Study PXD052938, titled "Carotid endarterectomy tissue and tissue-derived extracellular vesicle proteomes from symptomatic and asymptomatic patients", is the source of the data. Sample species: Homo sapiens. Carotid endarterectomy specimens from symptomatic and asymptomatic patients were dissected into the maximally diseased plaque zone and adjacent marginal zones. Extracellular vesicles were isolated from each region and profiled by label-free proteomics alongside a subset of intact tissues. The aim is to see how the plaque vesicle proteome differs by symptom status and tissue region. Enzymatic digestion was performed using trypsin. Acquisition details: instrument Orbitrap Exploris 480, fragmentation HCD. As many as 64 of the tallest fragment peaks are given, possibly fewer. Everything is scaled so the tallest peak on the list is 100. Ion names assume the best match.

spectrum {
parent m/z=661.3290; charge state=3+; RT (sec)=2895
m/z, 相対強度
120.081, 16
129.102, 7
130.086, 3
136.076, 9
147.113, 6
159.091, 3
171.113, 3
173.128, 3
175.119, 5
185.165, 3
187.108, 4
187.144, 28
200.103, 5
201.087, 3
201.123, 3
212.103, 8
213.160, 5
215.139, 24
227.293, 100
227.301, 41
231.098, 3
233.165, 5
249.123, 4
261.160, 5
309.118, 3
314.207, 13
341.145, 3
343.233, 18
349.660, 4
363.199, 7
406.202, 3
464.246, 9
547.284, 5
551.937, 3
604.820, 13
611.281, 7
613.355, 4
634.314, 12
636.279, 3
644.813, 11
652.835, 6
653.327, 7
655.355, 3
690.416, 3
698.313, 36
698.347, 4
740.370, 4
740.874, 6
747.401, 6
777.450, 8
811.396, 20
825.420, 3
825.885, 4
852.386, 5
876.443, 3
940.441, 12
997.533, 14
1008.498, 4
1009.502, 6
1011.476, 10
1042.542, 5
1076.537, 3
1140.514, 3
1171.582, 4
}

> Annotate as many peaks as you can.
{"698.313": "y6", "187.144": "a2", "215.139": "b2", "811.396": "y7", "314.207": "b3", "940.441": "y8", "634.314": "y6-CH4SO", "1011.476": "y9", "464.246": "y4", "363.199": "y3", "611.281": "y5", "747.401": "y7-CH4SO", "175.119": "y1", "547.284": "y5-CH4SO", "1042.542": "b11", "825.885": "y16-H2O(2+)", "613.355": "b6", "349.660": "y6(2+)", "1171.582": "b12", "341.145": "y6-NH3(2+)", "876.443": "y8-CH4SO", "1140.514": "y10", "406.202": "y7(2+)"}

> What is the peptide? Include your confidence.
TLVLGEGATEAEISM[+15.9949]TSTR
Match confidence: 99%

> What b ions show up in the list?
b2, b3, b6, b11 and b12.

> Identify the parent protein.
Protein AMBP (AMBP, P02760), residues 67 to 85.

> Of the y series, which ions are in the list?
y1, y3, y4, y5, y6, y7, y8, y9 and y10.

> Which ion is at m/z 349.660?
m/z 349.660 is labelled y6(2+), which refers to the last 6 residues (SMTSTR), charge 2+.